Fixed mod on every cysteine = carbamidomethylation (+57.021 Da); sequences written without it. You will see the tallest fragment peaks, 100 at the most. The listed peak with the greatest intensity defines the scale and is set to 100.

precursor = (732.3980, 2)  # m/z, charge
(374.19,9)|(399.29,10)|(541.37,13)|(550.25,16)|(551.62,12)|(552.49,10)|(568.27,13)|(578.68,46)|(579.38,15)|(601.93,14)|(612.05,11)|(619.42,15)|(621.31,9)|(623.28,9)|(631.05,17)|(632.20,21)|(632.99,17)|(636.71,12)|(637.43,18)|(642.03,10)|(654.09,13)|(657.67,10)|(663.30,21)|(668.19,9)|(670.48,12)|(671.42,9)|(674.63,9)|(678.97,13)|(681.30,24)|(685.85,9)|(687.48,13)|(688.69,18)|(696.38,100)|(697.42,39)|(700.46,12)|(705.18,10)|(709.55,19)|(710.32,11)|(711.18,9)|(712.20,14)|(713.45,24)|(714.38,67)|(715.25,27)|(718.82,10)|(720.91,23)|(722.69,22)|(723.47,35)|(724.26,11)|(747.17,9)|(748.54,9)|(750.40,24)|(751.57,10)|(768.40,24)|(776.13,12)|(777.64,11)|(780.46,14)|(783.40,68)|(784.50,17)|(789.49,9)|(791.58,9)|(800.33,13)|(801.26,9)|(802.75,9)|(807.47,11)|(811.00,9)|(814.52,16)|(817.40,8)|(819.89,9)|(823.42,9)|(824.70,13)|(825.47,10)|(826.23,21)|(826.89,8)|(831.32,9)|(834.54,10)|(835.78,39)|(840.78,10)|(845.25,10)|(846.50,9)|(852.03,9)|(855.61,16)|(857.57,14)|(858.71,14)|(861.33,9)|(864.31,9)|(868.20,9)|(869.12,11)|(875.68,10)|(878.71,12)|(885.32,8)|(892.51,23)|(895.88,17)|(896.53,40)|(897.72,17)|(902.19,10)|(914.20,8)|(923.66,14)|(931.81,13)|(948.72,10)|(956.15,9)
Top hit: LSYGFLSPPQLNK
Reliability: 90%
PTMs: none
Error: -0.4 ppm
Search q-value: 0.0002
Protein: Ectonucleotide pyrophosphatase/phosphodiesterase family member 1 (ENPP1, A0A9L0T152)
Residues: 772-784
Organism: Equus caballus
Labelled peaks:
374.19,y3
550.25,b5-H2O
568.27,b5
663.30,b6-H2O
681.30,b6
696.38,y6
697.42,y6 isotope
723.47,prec-H2O^2+
750.40,b7-H2O
751.57,b7-H2O isotope
768.40,b7
783.40,y7
784.50,y7 isotope
896.53,y8
897.72,y8 isotope

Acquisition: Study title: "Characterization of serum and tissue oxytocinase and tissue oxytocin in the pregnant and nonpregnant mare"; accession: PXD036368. Biological source: Equus caballus. The proteins had been digested by trypsin. Acquisition instrument: Orbitrap Fusion. Fragment tolerance: 0.5 m/z.